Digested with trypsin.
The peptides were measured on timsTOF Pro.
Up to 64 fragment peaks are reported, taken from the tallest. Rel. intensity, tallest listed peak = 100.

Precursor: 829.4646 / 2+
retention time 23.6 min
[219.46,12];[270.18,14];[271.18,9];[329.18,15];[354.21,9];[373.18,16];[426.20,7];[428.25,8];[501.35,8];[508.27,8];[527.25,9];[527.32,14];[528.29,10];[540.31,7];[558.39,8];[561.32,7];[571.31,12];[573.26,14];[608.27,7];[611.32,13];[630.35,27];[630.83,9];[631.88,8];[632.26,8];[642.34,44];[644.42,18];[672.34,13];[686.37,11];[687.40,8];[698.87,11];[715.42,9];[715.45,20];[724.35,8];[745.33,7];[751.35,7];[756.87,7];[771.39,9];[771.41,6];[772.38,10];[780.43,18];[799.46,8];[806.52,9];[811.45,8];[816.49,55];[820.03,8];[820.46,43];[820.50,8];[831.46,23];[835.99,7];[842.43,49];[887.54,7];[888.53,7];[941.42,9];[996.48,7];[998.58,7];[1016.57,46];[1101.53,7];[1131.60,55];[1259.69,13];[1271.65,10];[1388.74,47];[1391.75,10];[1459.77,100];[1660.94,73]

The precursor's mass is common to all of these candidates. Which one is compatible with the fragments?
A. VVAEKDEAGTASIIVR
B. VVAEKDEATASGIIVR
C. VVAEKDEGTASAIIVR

It's B: VVAEKDEATASGIIVR.

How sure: 0.99
Marked peaks: b3 (270.18), int. AEK (329.18), int. VAEK (428.25), b5 (527.32), y12^2 (630.35), b6 (642.34), y6 (644.42), y13-NH3^2 (686.37), y7 (715.45), b7 (771.39), y15-NH3^2 (771.41), y8-NH3 (799.46), y8 (816.49), prec-H2O^2 (820.46), b8 (842.43), y9 (887.54), y10-H2O (998.58), y10 (1016.57), b11 (1101.53), y11 (1131.60), y12 (1259.69), b13 (1271.65), y13 (1388.74), y14 (1459.77)